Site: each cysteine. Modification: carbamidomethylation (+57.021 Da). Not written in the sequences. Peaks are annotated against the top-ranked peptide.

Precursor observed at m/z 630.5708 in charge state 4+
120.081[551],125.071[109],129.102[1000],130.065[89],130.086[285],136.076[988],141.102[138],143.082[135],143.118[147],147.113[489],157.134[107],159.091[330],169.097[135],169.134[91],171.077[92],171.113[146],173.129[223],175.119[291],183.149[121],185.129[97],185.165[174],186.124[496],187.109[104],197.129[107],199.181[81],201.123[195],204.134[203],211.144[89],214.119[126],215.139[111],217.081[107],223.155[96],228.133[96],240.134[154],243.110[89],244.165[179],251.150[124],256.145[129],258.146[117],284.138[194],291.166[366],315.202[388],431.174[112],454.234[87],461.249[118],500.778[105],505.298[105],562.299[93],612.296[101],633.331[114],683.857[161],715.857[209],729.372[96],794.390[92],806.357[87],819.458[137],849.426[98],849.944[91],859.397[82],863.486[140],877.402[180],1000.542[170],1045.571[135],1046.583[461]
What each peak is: {"y(1)-H2O": 129.102, "y(1)-NH3": 130.086, "imm. Y": 136.076, "y(1)": 147.113, "imm. W": 159.091, "y(2)-H2O": 186.124, "y(2)-NH3": 187.109, "y(2)": 204.134, "b(2)-H2O": 240.134, "GNA internal": 243.110, "b(2)": 258.146, "y(3)": 291.166, "PWM[Oxidation] internal": 431.174, "b(4)-H2O": 454.234, "y(10)^2": 500.778, "y(5)": 505.298, "y(13)-CH4SO^2": 683.857, "y(13)^2": 715.857, "b(7)": 806.357, "b(8)-H2O": 859.397, "y(9)": 863.486, "b(8)": 877.402, "y(10)": 1000.542}
Interpretation: EKVDYGNAIVPWM[Oxidation]HSTGITISGK
Posterior probability: 90%
Monoisotopic mass: 2518.2526 Da
Cleavages seen: 10 of 22
Protein match: TldD/PmbA family protein (TDE_1292, Q73N63)
Order taken from the database: E1-K2, V3-N7, I9-V10, P11-M13, S15-I18, T19-I20

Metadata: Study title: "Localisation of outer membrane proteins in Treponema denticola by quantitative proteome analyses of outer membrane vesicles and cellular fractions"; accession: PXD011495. Derived from Treponema denticola ATCC 35405. Experimental condition: strain: ATCC 35405. Digestion: trypsin. The mass spectrometer was Q Exactive.